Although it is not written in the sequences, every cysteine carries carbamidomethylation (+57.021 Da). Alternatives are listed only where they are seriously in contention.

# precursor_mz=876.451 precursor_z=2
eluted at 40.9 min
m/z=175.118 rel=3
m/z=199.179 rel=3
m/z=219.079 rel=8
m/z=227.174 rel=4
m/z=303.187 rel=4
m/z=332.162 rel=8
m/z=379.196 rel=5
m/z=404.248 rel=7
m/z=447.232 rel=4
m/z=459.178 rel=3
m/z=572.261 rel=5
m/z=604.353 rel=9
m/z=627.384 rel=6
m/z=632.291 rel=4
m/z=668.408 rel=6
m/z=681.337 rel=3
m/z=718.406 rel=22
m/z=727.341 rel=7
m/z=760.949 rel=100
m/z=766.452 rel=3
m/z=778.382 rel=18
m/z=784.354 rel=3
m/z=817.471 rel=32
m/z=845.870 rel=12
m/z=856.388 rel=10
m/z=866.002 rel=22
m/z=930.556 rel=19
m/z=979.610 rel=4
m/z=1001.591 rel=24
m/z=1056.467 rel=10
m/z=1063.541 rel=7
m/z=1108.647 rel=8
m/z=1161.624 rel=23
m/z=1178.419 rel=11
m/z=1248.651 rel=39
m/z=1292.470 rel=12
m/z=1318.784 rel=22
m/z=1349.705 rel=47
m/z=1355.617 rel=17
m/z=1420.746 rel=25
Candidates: {"SMIATSCALVNTVTGVK": "99%"}
Modified residues: only the fixed ones
Molecular formula: C73H130N20O25S2
Monoisotopic mass: 1750.8957 Da
Backbone bonds with an ion: 10 of 16
Measured neutral mass: 1750.887 Da
Residues whose order the peaks leave open: S1-M2, N11-V13, T14-K17
Peak labels:
404.248,y4
718.406,y7
817.471,y8
930.556,y9
1001.591,y10
1161.624,y11
1248.651,y12
1349.705,y13
1420.746,y14
219.079,b2
332.162,b3

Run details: The biological source of the sample is Polytomella sp. SAG 198.80. Recorded for this sample: strain: SAG 198.80; material: cells; medium: HAP medium with acetate (1 gC/L); time: exponential growth phase. The proteins underwent trypsin digestion. Acquisition instrument: Q Exactive HF.